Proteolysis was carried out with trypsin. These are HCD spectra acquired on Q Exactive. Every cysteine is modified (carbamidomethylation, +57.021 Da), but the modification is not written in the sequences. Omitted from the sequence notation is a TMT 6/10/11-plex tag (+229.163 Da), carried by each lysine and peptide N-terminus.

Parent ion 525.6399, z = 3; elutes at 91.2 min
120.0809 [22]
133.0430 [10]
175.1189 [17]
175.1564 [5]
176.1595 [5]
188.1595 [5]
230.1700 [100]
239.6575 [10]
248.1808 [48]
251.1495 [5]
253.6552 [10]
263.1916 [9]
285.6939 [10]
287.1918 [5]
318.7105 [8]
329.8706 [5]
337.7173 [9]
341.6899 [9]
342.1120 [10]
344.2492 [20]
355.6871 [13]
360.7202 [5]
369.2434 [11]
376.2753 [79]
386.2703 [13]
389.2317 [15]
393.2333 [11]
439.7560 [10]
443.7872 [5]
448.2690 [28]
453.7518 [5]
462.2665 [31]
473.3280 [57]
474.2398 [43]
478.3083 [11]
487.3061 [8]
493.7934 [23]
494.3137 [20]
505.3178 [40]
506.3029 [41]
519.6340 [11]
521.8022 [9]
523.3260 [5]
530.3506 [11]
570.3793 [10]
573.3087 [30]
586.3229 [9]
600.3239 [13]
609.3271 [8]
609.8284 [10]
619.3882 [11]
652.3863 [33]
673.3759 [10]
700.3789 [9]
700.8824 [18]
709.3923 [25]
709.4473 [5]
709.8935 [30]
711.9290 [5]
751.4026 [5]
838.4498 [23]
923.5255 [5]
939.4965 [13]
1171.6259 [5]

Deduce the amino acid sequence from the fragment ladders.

From precursor m/z 525.6399 and charge 3+, the neutral mass comes to 1573.898 Da.

y series, C-terminal residue first, counted from water plus a proton (19.018):
y1 376.2753: +357.2575 = K(+229.16)
y2 505.3178: +129.0425 = E
y3 652.3863: +147.0685 = F
y? 838.4498: +186.0635 = maybe W, or A + D, or E + G; order not shown
y? 939.4965: +101.0467 = T
Subtract the last y ion from the whole peptide (MH+): 635.41 = a gap, not read here

Reading the b ions from the N-terminus, with a proton (1.007) as the start:
b1 386.2703: +385.2630 = R with the terminal +229.16
b2 523.3260: +137.0557 = H
b? 923.5255: +400.1995 = a gap, not read here
Going from the last b ion to the whole peptide (MH+ minus water): 633.37 = a gap, not read here

b 523.3260 plus y 939.4965 differs from the neutral mass plus two protons by 113.09 = L/I

Together the steps give RHLT<gap 186.0635>FEK, with each open stretch written as its mass. Leu and Ile weigh the same, so both are written L.

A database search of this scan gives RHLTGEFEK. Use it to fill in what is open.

GE accounts for the 186.0635 gap (calc. 186.064).
The peptide's calculated mass is 1573.898 Da.

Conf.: secure
Ion assignments:
Imm-F 120.0809
tag ion 230.1700
b2-NH3++ 253.6552
b3++ 318.7105
b4-NH3++ 360.7202
y1 376.2753
b1 386.2703
b5-NH3++ 389.2317
b6-NH3++ 453.7518
b6++ 462.2665
y2-H2O 487.3061
y2 505.3178
b2-NH3 506.3029
p-H2O+++ 519.6340
b2 523.3260
y8-H2O++ 586.3229
b8++ 600.3239
b3-NH3 619.3882
y3 652.3863
y5 838.4498
b6 923.5255
y6 939.4965
y8-H2O 1171.6259